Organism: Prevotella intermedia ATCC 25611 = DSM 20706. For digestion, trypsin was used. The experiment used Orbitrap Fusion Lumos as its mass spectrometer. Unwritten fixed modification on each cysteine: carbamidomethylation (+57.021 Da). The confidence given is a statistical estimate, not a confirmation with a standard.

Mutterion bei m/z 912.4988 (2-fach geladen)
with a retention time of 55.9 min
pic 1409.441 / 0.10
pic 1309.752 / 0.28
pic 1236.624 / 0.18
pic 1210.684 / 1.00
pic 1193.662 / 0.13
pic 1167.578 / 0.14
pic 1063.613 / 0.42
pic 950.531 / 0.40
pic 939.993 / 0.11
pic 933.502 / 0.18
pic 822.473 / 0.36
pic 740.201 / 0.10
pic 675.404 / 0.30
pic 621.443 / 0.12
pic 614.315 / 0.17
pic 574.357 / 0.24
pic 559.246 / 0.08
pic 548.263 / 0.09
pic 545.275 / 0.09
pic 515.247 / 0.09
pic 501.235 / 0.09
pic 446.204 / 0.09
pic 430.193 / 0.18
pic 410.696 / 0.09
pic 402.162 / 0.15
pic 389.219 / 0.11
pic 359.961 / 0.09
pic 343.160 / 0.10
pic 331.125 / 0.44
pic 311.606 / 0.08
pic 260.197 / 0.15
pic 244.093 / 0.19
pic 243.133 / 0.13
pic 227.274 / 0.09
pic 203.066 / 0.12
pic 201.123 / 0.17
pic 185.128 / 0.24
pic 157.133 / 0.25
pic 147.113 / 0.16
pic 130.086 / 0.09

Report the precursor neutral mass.
Result 1822.983 Da; calc: (m/z − 1.00728) × 2.

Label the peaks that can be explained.
y1 +K 147.113
y2 +L 260.197
y5 +NTV 574.357
y6 +T 675.404
y7 +F 822.473
y8 +Q 950.531
y9 +L 1063.613
y10 +F 1210.684
y11 +V 1309.752
b2 +AL 185.128
b5 +SDQ 515.247
b6 +V 614.315
y1-NH3 130.086
y8-NH3 933.502
y10-NH3 1193.662
a2 157.133
internal LS 201.123
internal SD 203.066
internal DQ 244.093
internal SDQ 331.125
internal DQV 343.160
internal FLQ 389.219
internal SDQV 430.193

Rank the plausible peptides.
ALSDQVFLQFTNTVLK (prob. 99%)

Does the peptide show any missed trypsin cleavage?
No.

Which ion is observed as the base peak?
The ion y10 gives the peak at m/z 1210.684; it corresponds to the last 10 residues (FLQFTNTVLK), charge 1+.

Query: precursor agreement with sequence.
Since the calculated m/z is 912.4987, the error works out to +0.1 ppm.